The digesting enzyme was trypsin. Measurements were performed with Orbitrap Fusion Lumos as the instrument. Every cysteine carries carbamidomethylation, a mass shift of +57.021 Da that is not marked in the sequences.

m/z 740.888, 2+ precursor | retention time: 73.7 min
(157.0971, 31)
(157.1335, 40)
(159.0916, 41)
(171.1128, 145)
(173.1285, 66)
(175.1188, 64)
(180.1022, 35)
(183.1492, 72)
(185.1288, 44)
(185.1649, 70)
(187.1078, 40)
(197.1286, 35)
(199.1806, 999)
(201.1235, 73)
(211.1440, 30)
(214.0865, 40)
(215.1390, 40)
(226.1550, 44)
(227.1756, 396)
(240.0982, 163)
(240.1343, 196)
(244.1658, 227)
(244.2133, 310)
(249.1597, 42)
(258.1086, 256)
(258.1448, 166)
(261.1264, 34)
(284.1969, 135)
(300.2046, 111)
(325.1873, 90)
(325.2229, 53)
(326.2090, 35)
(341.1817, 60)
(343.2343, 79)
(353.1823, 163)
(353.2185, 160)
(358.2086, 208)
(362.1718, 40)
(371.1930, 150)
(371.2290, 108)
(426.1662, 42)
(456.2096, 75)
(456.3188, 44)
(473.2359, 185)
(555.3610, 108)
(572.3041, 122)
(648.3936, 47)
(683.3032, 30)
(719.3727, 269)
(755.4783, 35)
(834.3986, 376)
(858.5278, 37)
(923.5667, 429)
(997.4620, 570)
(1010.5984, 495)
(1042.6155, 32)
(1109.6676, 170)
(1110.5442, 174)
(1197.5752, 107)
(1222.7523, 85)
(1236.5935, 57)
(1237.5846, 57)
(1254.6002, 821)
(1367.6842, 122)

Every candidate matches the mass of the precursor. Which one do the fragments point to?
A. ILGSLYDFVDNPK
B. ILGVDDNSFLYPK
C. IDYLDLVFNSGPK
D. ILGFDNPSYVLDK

It's A: ILGSLYDFVDNPK. Matched b and y ions by option: 14 for A, 6 for B, 2 for C and 5 for D.

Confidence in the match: 0.99
Marked peaks:
mz,ion
244.1658,y2
358.2086,y3
473.2359,y4
572.3041,y5
719.3727,y6
834.3986,y7
997.4620,y8
1110.5442,y9
1197.5752,y10
1254.6002,y11
1367.6842,y12
227.1756,b2
284.1969,b3
371.2290,b4
226.1550,y2-18
341.1817,y3-17
456.2096,y4-17
1236.5935,y11-18
1237.5846,y11-17
353.2185,b4-18
199.1806,a2
343.2343,a4
171.1128,int(LG)
173.1285,int(SL-28)
201.1235,int(SL)
240.1343,int(LGS-18)
258.1448,int(LGS)
362.1718,int(DFV)
426.1662,int(YDF)
Further peaks fit a co-eluting peptide: EQLVSPASLPGLIR [z=2] - y1 175.1188, b2 258.1086, b3 371.1930, y5 555.3610, y7 755.4783, y9 923.5667, y10 1010.5984, y11 1109.6676, y12 1222.7523